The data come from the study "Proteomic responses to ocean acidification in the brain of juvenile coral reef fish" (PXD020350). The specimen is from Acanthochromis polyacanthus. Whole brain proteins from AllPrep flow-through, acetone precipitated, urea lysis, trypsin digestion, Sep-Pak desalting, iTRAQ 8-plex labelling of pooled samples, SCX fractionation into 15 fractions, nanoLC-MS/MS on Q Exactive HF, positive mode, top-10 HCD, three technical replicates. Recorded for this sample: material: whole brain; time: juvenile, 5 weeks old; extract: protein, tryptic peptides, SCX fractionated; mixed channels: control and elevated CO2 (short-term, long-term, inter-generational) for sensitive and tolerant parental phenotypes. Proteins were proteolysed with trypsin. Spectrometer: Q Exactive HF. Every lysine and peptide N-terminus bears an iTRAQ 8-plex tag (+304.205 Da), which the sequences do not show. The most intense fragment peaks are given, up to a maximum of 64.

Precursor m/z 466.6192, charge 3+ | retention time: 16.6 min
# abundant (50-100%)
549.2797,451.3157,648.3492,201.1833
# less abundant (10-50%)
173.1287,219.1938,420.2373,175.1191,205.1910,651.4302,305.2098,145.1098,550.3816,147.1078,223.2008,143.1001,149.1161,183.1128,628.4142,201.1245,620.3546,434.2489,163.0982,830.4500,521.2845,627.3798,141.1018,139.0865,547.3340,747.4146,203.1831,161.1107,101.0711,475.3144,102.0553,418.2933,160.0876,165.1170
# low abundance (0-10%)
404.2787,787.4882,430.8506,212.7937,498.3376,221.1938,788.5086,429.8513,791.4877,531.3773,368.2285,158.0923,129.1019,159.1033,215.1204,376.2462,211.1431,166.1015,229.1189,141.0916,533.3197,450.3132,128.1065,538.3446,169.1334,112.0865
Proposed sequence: DEVVTVK - confident
Modifications: only the fixed ones | Elemental formula: C48[13C]14H108N14[15N]2O19 | Mass error: -2.1 ppm | Matched intensity: 41% | Backbone bonds with an ion: 6 of 6 | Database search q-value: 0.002
Peak assignments:
| m/z | ion |
|---|---|
| 102.0553 | imm E |
| 305.2098 | whole tag |
| 420.2373 | b1 |
| 451.3157 | y1 |
| 521.2845 | a2 |
| 549.2797 | b2 |
| 550.3816 | y2 |
| 620.3546 | a3 |
| 648.3492 | b3 |
| 651.4302 | y3 |
| 747.4146 | b4 |
| 830.4500 | b5-18 |